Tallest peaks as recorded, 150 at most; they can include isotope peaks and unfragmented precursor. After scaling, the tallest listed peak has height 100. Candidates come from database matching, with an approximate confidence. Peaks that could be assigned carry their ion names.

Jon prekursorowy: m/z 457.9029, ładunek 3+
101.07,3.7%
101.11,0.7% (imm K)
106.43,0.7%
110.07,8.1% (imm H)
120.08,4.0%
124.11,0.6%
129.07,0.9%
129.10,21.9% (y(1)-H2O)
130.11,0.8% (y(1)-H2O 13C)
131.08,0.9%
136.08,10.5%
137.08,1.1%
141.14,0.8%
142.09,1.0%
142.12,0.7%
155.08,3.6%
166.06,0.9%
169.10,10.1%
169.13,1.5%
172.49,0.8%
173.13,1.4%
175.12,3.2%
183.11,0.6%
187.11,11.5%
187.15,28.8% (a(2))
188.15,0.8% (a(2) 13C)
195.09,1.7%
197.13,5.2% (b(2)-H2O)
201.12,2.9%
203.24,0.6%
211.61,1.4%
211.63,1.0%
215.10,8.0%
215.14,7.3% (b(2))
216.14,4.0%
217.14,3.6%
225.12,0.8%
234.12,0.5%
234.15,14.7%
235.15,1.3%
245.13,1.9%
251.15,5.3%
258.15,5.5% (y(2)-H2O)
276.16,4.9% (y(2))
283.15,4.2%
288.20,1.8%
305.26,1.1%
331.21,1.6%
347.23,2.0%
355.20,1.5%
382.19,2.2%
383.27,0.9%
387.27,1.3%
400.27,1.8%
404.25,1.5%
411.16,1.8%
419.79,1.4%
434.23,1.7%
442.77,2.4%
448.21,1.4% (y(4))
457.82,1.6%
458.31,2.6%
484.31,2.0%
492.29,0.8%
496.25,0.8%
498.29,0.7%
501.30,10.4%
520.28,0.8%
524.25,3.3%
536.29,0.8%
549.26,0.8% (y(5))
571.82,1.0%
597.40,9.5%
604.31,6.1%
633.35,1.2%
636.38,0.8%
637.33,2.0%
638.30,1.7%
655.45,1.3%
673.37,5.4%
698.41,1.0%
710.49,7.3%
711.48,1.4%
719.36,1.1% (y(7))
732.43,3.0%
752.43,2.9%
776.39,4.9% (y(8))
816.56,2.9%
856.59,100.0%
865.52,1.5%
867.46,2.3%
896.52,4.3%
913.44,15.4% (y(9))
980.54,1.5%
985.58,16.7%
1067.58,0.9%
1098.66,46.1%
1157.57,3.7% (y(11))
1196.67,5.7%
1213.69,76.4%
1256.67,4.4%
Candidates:
1. TLMIHGGITGDEK - secure
PTMs: none
Calculated mass: 1370.6864 Da
Precursor error: +0.3 ppm
Matched intensity: 19%
Cleavages seen: 7 of 12
From protein: Cystathionine gamma-lyase (mccB, O05394)
Position in protein: 5-17
Order not fixed by the main ion series: T1-L2, M3-I4, G7-I8, G10-D11, E12-K13

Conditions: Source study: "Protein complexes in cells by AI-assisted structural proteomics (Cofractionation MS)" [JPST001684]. This one is from Bacillus subtilis subsp. subtilis str. 168. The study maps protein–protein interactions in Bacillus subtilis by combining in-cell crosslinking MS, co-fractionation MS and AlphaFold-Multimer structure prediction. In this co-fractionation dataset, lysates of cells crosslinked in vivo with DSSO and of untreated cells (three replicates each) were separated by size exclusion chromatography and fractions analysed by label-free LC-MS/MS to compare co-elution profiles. Conditions of this sample: strain: 168. enzyme=trypsin. What were the spectra measured on? Q Exactive.